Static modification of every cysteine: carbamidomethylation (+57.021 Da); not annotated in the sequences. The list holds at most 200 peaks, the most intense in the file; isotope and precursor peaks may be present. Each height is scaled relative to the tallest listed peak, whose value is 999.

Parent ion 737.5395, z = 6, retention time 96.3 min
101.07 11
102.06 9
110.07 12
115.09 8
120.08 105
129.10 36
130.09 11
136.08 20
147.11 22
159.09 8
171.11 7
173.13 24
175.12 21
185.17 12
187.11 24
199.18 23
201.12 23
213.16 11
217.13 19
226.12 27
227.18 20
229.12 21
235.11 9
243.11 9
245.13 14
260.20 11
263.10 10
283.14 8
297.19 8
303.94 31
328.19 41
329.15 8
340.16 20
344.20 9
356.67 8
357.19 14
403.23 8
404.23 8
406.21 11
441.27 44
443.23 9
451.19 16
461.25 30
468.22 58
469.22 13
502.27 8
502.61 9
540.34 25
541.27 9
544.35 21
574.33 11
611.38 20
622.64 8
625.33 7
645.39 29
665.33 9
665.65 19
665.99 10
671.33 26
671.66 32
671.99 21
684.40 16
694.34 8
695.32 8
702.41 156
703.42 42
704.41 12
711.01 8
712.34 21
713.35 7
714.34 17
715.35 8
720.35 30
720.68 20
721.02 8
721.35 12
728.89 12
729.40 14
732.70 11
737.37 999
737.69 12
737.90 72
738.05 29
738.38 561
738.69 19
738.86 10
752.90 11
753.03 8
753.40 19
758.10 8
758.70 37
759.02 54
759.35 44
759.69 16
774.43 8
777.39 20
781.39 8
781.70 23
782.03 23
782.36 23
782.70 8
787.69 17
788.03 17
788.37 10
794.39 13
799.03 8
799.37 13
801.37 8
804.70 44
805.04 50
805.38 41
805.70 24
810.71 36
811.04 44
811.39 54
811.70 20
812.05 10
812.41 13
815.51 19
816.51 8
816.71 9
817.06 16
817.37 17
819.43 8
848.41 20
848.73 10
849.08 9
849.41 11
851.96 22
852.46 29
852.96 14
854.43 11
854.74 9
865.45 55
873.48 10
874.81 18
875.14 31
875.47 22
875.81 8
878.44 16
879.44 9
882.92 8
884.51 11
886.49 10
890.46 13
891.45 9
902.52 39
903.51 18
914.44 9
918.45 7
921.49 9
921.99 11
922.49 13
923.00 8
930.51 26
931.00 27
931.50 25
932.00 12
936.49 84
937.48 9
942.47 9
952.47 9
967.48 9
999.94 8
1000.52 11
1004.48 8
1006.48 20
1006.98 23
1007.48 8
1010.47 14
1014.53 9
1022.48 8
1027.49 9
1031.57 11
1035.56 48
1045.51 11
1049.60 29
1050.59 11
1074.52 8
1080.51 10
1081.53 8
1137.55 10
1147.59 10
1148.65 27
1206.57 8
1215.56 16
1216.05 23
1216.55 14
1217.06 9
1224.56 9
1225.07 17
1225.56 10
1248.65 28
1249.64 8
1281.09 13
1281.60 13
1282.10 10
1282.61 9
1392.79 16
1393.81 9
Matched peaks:
y1 +K 147.11
y2 +I 260.20
y5 +GQV 544.35
y6 +T 645.39
y7 +G 702.41
y8 +L 815.51
y9 +S 902.52
y10 +F 1049.60
y11 +V 1148.65
y13 +PF 1392.79
y17^2+ 930.51
b7 781.39
b8 +H 918.45
b9 +Y 1081.53
b9^2+ 541.27
b16^2+ 891.45
b18^2+ +TE 1006.48
b18^3+ 671.33
b19^3+ +F 720.35
b20^2+ +D 1137.55
b20^3+ 758.70
b21^3+ +S 787.69
b22^2+ +S 1224.56
b22^3+ 816.71
b23^2+ +L 1281.09
y1-H2O 129.10
y1-NH3 130.09
y7-H2O 684.40
y9-H2O 884.51
y10-H2O 1031.57
y17-H2O^2+ 921.49
b3-H2O 283.14
b16-NH3^2+ 882.92
b22-H2O^2+ 1215.56
a8 890.46
internal DVL 328.19
internal PQN 340.16
internal PFV 344.20
internal PQNQ 468.22
internal PQNQPF 712.34
imm. Q 101.07
imm. E 102.06
imm. H 110.07
imm. F 120.08
imm. Y 136.08
internal PQNQ 13C 469.22
b18^3+ 13C 671.66
b18^3+ 13C2 671.99
internal PQNQPF 13C 713.35
b19^3+ 13C 720.68
b19^3+ 13C2 721.02
b19^3+ 13C3 721.35
b21^3+ 13C 788.03
b21^3+ 13C2 788.37
y8 13C 816.51
y17-H2O^2+ 13C 921.99
y17-H2O^2+ 13C2 922.49
y17-H2O^2+ 13C3 923.00
y17^2+ 13C 931.00
y17^2+ 13C2 931.50
y17^2+ 13C3 932.00
b18^2+ 13C 1006.98
b18^2+ 13C2 1007.48
b22-H2O^2+ 13C 1216.05
b22-H2O^2+ 13C2 1216.55
b22-H2O^2+ 13C3 1217.06
b22^2+ 13C 1225.07
b23^2+ 13C 1281.60
b23^2+ 13C2 1282.10
b23^2+ 13C3 1282.61
Assignment: KGDVLHMHYTGKLEDGTEFDSSLPQNQPFVFSLGTGQVIK, high, 90%
Modifications: none | Molecular formula: C198H303N51O62S | Calculated monoisotopic mass: 4419.1845 Da | Error: +2.0 ppm | Matched intensity: 27% | Bonds covered: 20 of 39 | Taxon: Mus musculus | Measured neutral mass: 4419.193 Da

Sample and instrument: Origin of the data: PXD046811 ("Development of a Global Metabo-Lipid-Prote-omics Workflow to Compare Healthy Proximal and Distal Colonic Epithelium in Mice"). Origin (species): Mus musculus. Recorded for this sample: genotype: wild type; health: healthy. Digest: trypsin. Instrument and fragmentation method: Q Exactive HF-X, HCD.